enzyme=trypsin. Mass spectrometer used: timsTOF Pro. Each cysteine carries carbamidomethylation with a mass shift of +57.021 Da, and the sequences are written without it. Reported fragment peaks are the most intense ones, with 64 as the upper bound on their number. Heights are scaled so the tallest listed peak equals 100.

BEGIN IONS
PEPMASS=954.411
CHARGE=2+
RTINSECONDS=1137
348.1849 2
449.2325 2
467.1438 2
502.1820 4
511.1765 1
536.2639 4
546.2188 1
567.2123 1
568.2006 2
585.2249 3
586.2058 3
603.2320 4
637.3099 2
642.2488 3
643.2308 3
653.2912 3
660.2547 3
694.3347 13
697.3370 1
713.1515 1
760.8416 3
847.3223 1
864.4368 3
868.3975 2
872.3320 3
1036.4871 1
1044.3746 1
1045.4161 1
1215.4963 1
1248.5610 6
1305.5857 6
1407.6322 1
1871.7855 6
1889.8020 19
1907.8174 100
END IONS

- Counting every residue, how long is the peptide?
  22 amino acid residues.

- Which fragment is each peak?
  348.1849,y4
449.2325,y5 +T
536.2639,y6 +S
637.3099,y7 +T
694.3347,y8 +G
864.4368,y10 +GI
1036.4871,y12 +GD
1248.5610,y14 +PD
1305.5857,y15 +G
653.2912,y15^2+
760.8416,y17^2+ +NT
502.1820,b6
603.2320,b7 +T
660.2547,b8 +G
872.3320,b10 +PD
1044.3746,b12 +GD
585.2249,b7-H2O
586.2058,b7-NH3
642.2488,b8-H2O
643.2308,b8-NH3
1907.8174,p

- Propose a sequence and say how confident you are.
  GDGGTNTGPDGDGIGTSTGSGK
Certainty: 99%

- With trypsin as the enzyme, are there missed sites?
  No missed sites.

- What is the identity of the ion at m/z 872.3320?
  m/z: 872.3320 | Ion: b10 | Description: the first 10 residues (GDGGTNTGPD), charge 1+

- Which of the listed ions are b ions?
  b6, b7, b8, b10 and b12.